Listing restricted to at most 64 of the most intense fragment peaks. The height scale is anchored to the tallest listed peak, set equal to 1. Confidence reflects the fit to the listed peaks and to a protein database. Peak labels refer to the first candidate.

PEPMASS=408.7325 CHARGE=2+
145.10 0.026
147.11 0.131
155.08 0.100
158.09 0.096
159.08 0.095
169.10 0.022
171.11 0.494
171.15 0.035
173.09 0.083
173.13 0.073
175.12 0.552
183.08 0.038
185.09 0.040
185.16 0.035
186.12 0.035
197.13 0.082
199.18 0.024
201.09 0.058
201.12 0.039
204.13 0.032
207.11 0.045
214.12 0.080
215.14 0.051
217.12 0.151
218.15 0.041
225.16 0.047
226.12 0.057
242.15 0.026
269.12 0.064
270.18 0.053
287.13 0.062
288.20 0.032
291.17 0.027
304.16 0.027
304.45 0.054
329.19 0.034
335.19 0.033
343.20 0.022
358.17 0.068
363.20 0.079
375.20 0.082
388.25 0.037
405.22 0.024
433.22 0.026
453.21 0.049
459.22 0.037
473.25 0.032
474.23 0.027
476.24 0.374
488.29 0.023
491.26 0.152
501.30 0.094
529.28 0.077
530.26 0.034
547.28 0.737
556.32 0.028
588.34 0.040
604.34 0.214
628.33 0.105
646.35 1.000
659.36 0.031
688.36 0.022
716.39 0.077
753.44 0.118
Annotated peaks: y1 (175.12), y2 (304.16), y3 (375.20), y4 (476.24), y5 (547.28), y6 (646.35), b2 (171.11), b3 (270.18), y1-NH3 (158.09), y2-NH3 (287.13), y3-NH3 (358.17), y4-NH3 (459.22), y5-H2O (529.28), y6-H2O (628.33), AT-CO internal (145.10), AT-H2O internal (155.08), AT internal (173.09), AE-H2O internal (183.08), AE internal (201.09), VATA internal (343.20)
Best candidate: AVVATAER [firm]
Modifications: none | Molecular formula: C34H61N11O12 | Theoretical neutral mass: 815.4501 Da | Precursor mass error: +0.4 ppm | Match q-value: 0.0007 | From protein: mRNA export factor RAE1 (RAE1, P78406) | Protein positions: 183-190 | Protein's organism: Homo sapiens | Termini: one end was not made by the enzyme

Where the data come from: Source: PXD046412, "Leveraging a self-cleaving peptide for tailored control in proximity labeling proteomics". The analysed material came from Homo sapiens. Recorded for this sample: material: cells; extract: streptavidin pull-down of biotinylated proteins. Digestion protease: trypsin. Instrument of acquisition: Q Exactive HF. These are deconvoluted peaks, so an ion of higher charge, the precursor included, can appear at its 1+ m/z.